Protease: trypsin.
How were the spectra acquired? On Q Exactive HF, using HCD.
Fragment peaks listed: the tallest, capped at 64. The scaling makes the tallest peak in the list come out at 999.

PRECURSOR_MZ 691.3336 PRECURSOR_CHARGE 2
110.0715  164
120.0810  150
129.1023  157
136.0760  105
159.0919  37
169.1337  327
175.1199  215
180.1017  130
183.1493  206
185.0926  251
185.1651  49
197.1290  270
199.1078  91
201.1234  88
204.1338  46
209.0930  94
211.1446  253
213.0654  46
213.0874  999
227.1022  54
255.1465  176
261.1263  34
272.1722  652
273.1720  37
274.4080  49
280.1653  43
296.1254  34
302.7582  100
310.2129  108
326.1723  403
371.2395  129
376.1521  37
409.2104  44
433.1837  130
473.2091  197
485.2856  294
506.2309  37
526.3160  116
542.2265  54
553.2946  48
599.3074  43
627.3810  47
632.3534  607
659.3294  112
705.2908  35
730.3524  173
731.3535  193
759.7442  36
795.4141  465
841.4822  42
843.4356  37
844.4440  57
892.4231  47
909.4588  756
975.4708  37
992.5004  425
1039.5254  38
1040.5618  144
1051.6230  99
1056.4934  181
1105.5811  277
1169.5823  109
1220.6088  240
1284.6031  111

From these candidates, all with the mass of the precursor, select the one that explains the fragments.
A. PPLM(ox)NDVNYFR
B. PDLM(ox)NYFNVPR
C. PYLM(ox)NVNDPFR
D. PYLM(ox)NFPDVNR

Chosen: B (PDLM(ox)NYFNVPR).

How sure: 99%
What each peak is:
mz,ion
120.0810,immonium F
136.0760,immonium Y
169.1337,int. VP-CO
175.1199,y1+
185.0926,a2+
197.1290,int. VP
213.0874,b2+
255.1465,y2-NH3+
261.1263,int. LM(ox)
272.1722,y2+
326.1723,b3+
371.2395,y3+
376.1521,int. DLM(ox)
409.2104,b4-CH4SO+
473.2091,b4+
485.2856,y4+
632.3534,y5+
659.3294,precursor-CH4SO++
795.4141,y6+
892.4231,y7-NH3+
909.4588,y7+
992.5004,y8-CH4SO+
1056.4934,y8+
1105.5811,y9-CH4SO+
1169.5823,y9+
1220.6088,y10-CH4SO+
1284.6031,y10+